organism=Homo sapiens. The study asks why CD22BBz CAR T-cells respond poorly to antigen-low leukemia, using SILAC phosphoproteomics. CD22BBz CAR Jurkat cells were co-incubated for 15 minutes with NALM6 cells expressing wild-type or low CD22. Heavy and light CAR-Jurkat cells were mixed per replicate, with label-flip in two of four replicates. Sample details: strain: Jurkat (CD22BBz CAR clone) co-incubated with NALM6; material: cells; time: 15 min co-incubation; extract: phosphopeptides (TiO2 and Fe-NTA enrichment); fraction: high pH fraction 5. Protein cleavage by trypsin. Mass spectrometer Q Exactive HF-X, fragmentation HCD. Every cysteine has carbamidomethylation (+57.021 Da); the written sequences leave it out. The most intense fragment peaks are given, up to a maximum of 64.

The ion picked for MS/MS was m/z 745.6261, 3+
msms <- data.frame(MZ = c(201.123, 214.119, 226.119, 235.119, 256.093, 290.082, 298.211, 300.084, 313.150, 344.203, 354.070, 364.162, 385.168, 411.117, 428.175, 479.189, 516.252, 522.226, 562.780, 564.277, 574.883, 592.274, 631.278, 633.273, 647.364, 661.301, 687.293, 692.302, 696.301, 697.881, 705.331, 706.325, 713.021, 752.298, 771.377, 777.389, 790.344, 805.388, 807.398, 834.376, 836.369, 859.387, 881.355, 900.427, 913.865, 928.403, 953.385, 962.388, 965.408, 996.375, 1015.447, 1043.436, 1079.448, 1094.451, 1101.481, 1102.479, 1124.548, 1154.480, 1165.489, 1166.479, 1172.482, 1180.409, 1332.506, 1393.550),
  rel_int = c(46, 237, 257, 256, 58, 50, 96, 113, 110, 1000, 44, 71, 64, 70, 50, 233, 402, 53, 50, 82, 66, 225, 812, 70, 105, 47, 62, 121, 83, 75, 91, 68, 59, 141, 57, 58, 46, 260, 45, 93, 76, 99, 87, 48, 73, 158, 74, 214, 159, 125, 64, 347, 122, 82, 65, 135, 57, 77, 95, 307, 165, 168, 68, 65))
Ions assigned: 214.119 [b2]; 235.119 [int. PH]; 290.082 [int. CE]; 344.203 [y2]; 364.162 [int. PHE]; 479.189 [int. PHED]; 516.252 [y4]; 522.226 [y9-H3PO4++]; 592.274 [int. PHEDI]; 631.278 [y5]; 692.302 [b6]; 752.298 [int. PHEDIC]; 777.389 [a7]; 805.388 [b7]; 859.387 [y7]; 913.865 [y15-H3PO4++]; 928.403 [y8-H3PO4]; 962.388 [y16-H3PO4++]; 965.408 [b8]; 1043.436 [y9-H3PO4]; 1094.451 [b9]; 1172.482 [y10-H3PO4]; 1332.506 [y11-H3PO4]; 1393.550 [b12-H3PO4]
Proposed peptides:
1. NVPHEDICEDS(ph)DIDGDYR(+6) - high, 99%
Mods: phosphorylation on S11 and a heavy SILAC label on R18; Chemical formula: C81[13C]6H130N25O40PS; Precursor mass error: -0.1 ppm; Protein match: Importin subunit alpha-3 (KPNA4, O00629); Residues: 50-67; Protein's organism: Homo sapiens